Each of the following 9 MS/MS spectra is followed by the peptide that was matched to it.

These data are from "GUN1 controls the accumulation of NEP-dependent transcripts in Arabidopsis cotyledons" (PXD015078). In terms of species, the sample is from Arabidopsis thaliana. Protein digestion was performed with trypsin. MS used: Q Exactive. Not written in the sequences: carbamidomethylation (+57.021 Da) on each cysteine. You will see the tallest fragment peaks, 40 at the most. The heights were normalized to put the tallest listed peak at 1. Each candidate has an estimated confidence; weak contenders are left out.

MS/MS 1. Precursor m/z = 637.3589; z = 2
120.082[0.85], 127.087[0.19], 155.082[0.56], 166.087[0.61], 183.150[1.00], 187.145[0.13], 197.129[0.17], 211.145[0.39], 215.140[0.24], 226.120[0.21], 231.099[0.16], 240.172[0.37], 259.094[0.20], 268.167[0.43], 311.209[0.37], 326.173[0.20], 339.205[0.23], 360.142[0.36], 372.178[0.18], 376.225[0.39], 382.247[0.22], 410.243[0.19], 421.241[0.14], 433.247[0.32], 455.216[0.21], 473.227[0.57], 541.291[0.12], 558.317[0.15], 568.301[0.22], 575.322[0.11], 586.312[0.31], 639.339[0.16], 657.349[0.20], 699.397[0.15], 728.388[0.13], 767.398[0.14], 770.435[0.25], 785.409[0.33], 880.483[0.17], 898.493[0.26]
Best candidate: LTEEILAAGPIF (very high, 99%)
Intensity explained: 80%; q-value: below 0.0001
Annotation: 183.150 int PI-CO, 120.082 immonium F, 166.087 y1, 473.227 b4, 155.082 int GP, 268.167 int GPI, 376.225 y3, 211.145 int PI, 360.142 int TEE, 433.247 y4, 586.312 b5, 898.493 b9, 770.435 b7, 215.140 b2, 339.205 int AGPI, 568.301 b5-H2O, 455.216 b4-H2O, 226.120 int AGP, 259.094 int EE, 326.173 b3-H2O, 127.087 int GP-CO, 372.178 int EEI, 197.129 b2-H2O, 880.483 b9-H2O, 231.099 int TE, 699.397 b6, 558.317 a5, 187.145 a2, 575.322 y6

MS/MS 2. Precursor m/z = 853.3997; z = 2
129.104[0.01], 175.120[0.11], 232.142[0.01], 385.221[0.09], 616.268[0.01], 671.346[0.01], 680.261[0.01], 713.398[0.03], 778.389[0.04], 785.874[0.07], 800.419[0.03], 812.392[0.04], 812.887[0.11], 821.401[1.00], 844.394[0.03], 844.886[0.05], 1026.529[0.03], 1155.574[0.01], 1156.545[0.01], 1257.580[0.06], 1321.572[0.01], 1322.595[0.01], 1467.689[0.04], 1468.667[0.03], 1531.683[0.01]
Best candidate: RIDTQVSPEEM(+15.99)NDR (high, 90%)
Intensity explained: 80%; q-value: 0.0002
Annotation: 821.401 parent-CH4SO++, 175.120 y1, 385.221 b3, 1257.580 y11-CH4SO, 844.886 parent-NH3++, 1026.529 b9, 800.419 b7, 713.398 b6, 844.394 parent-H2O++, 1321.572 y11, 1531.683 b13, 1155.574 b10, 680.261 y5, 616.268 y5-CH4SO

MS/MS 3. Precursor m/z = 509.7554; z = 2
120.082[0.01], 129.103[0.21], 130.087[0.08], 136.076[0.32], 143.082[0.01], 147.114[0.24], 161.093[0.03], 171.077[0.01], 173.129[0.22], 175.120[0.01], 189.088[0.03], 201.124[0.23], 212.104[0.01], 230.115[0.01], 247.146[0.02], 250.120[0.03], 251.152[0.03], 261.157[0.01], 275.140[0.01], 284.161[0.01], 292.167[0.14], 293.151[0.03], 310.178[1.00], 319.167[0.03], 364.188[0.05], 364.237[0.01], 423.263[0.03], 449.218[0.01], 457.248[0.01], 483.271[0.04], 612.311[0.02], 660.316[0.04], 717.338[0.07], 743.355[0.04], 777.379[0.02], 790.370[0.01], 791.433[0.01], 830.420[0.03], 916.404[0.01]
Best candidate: TSLGPNGMNK (very high, 99%)
Intensity explained: 25%; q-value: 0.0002; Protein match: T-complex protein 1 subunit theta (CCT8, Q94K05); Taxon: Arabidopsis thaliana
Annotation: 147.114 y1, 129.103 y1-H2O, 130.087 y1-NH3, 717.338 y7, 660.316 y6, 189.088 b2, 161.093 a2, 830.420 y8, 284.161 b3-H2O, 171.077 b2-H2O, 261.157 y2, 449.218 y4

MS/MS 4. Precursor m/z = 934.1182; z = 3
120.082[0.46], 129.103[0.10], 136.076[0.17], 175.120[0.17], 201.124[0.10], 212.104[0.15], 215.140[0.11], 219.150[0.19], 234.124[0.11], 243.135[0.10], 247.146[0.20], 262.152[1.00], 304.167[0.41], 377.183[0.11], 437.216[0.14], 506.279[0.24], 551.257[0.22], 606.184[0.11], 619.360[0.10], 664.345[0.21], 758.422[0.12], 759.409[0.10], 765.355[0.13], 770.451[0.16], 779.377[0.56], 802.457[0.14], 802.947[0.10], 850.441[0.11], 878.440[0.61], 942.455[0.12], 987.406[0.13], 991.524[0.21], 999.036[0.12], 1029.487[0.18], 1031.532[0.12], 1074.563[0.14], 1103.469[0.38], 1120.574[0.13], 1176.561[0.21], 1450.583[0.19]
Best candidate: GPM(+15.99)SLVSQTTSLYSGVFSYCLPSFR (high, 90%)
Intensity explained: 25%; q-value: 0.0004; Protein match: Aspartyl protease AED3 (AED3, O04496); Taxon: Arabidopsis thaliana
Annotation: 120.082 immonium F, 304.167 int GVF, 506.279 y4, 1176.561 y9, 1029.487 y8, 175.120 y1, 136.076 immonium Y, 942.455 y7, 619.360 y5

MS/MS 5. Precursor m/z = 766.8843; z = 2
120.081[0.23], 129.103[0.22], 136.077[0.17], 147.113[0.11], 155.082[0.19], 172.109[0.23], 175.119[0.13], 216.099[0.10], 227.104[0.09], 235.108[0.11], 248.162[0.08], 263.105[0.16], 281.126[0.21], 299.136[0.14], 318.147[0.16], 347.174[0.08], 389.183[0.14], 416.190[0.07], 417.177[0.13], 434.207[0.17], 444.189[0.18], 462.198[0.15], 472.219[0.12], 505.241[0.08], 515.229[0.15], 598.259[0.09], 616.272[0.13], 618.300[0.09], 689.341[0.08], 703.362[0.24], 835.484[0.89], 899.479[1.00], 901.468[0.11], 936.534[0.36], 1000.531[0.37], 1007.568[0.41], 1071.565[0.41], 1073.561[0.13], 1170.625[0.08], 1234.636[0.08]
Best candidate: SGPGYATPLAAM(+15.99)AGPR (high, 90%)
Intensity explained: 72%; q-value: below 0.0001
Annotation: 899.479 y9, 835.484 y9-CH4SO, 1007.568 y11-CH4SO, 1071.565 y11, 1000.531 y10, 936.534 y10-CH4SO, 281.126 b4-H2O, 155.082 int GP, 444.189 b5-H2O, 136.077 immonium Y, 434.207 a5, 318.147 int PGY, 515.229 b6-H2O, 462.198 b5, 299.136 b4, 389.183 int PGYA, 175.119 y1, 616.272 b7-H2O, 235.108 int YA, 618.300 y6, 689.341 y7, 1170.625 y12-CH4SO, 1234.636 y12

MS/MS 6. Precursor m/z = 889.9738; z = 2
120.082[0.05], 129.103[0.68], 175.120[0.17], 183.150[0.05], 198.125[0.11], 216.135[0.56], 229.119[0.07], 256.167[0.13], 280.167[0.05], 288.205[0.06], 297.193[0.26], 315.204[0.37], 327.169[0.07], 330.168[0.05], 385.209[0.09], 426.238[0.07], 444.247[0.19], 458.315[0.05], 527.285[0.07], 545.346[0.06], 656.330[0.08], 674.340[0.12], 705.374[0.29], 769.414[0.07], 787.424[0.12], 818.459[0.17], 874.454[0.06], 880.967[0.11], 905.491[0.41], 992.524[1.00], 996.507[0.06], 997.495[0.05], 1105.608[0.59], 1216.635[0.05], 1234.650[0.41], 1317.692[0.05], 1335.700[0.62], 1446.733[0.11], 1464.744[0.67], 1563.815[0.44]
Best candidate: SKVETELSSICSGILR (very high, 99%)
Intensity explained: 86%; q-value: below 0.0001; Protein match: 14-3-3-like protein G-BOX factor 14 kappa (GRF8, P48348); Taxon: Arabidopsis thaliana
Annotation: 992.524 y9, 1464.744 y13, 1335.700 y12, 1105.608 y10, 216.135 b2, 1563.815 y14, 905.491 y8, 1234.650 y11, 315.204 b3, 705.374 y6, 297.193 b3-H2O, 444.247 b4, 175.120 y1, 818.459 y7, 787.424 b7, 674.340 b6, 880.967 parent-H2O++, 1446.733 y13-H2O, 198.125 b2-H2O, 656.330 b6-H2O, 229.119 int VE, 527.285 b5-H2O, 426.238 b4-H2O, 769.414 b7-H2O, 545.346 y5, 288.205 y2, 874.454 b8, 458.315 y4, 330.168 int VET, 1216.635 y11-H2O, 1317.692 y12-H2O

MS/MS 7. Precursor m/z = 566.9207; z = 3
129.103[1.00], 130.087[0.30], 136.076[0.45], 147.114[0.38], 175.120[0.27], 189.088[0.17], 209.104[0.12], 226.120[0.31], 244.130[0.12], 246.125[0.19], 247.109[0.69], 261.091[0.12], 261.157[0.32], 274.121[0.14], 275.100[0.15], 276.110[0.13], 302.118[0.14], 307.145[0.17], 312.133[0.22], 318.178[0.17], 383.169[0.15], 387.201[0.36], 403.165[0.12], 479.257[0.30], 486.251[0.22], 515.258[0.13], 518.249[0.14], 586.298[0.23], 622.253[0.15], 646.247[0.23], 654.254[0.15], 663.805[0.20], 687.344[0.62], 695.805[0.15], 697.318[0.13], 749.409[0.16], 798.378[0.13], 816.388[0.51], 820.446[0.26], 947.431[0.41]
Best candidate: QYQEDM(+15.99)RDENLNK (high, 90%)
Intensity explained: 38%; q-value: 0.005
Annotation: 129.103 y1-H2O, 136.076 immonium Y, 147.114 y1, 261.157 y2, 130.087 y1-NH3, 646.247 b5-H2O, 486.251 y8-CH4SO++, 275.100 b2-NH3, 695.805 y11-NH3++, 654.254 b10-H2O++, 274.121 b2-H2O, 518.249 y8++, 244.130 y2-NH3, 403.165 b3-NH3

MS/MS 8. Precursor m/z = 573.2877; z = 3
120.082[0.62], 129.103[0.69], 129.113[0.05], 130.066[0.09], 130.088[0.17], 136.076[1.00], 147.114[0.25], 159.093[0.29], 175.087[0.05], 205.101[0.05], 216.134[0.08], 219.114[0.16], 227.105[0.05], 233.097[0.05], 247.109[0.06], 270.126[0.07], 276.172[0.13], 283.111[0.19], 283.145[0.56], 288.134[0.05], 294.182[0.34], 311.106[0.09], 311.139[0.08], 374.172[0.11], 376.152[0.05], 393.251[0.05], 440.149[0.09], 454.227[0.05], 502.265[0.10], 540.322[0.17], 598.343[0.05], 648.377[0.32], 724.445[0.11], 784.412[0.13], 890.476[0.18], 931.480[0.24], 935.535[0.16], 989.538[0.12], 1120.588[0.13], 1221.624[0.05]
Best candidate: YFWTMVNQPEFKK (high, 95%)
Intensity explained: 70%; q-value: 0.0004
Annotation: 136.076 immonium Y, 129.103 y1-H2O, 120.082 immonium F, 283.145 a2, 648.377 y5, 159.093 immonium W, 147.114 y1, 890.476 y7, 130.088 y1-NH3, 276.172 int FK, 1120.588 y9, 989.538 y8, 374.172 int PEF, 502.265 int PEFK, 311.139 b2, 270.126 int WT-H2O, 233.097 int TM, 227.105 int PE, 288.134 int WT, 1221.624 y10, 205.101 int TM-CO

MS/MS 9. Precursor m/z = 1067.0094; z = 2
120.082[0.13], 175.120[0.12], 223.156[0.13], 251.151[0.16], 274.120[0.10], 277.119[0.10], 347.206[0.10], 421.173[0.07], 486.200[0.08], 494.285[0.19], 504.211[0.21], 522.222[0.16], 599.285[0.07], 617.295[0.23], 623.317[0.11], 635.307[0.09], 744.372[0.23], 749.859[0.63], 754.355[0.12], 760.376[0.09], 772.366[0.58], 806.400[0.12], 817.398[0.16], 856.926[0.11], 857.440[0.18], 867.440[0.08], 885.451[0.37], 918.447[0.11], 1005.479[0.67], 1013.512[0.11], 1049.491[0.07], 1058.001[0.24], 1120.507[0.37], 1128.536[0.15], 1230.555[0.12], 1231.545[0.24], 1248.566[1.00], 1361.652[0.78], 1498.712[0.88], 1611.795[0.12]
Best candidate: GSFETIHIQDSTGHEFATR (very high, 99%)
Intensity explained: 95%; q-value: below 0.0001
Annotation: 1248.566 y11, 1498.712 y13, 1361.652 y12, 1005.479 y9, 749.859 y13++, 772.366 b7, 885.451 b8, 1120.507 y10, 1231.545 y11-NH3, 1058.001 parent-H2O++, 744.372 a7, 617.295 b6-H2O, 504.211 b5-H2O, 251.151 int IH, 522.222 b5, 817.398 y7, 1128.536 b10, 120.082 immonium F, 223.156 int IH-CO, 1611.795 y14, 806.400 y14++, 754.355 b7-H2O, 175.120 y1, 1230.555 y11-H2O, 856.926 y15++, 623.317 y5, 918.447 y8, 1013.512 b9, 347.206 y3, 277.119 int FE, 274.120 b3-H2O, 635.307 b6, 760.376 y6, 867.440 b8-H2O, 421.173 b4, 599.285 b11-H2O++